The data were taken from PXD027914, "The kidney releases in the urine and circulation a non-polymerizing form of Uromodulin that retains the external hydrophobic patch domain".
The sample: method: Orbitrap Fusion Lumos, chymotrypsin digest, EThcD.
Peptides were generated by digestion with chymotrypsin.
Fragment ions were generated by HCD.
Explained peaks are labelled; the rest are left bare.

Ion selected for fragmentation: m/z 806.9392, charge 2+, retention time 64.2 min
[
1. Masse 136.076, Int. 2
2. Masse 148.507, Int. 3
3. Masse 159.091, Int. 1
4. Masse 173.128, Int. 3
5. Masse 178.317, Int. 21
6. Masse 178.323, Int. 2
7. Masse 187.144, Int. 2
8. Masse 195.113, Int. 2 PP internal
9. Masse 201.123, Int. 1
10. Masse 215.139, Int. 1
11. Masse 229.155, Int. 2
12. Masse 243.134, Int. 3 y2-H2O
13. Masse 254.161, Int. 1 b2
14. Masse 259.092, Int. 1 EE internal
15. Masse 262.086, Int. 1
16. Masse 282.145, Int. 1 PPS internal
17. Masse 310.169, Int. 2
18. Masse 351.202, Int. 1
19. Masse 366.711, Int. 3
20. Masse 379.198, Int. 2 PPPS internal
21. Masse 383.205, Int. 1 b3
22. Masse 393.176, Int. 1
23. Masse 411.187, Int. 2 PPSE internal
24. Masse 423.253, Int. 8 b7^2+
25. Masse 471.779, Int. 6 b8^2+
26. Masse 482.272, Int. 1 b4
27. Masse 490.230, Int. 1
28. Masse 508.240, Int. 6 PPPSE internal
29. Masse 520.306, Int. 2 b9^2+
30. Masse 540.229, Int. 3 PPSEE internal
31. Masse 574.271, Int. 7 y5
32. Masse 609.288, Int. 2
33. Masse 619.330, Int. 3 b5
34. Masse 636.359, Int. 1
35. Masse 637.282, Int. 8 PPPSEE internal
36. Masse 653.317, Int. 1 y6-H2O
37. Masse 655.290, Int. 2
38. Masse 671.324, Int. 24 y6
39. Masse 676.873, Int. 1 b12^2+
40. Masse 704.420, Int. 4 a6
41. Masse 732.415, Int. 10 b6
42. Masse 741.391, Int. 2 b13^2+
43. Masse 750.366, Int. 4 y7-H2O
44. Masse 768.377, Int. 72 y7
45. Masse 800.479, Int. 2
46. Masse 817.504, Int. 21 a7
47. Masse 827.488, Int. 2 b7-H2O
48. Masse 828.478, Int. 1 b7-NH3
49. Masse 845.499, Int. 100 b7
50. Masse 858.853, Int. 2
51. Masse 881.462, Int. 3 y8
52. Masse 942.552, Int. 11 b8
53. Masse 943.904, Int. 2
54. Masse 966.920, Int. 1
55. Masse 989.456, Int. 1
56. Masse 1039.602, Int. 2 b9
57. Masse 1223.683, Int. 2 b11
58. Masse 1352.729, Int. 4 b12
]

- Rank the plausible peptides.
  RPEVHLLPPPSEEL (confident, 99%)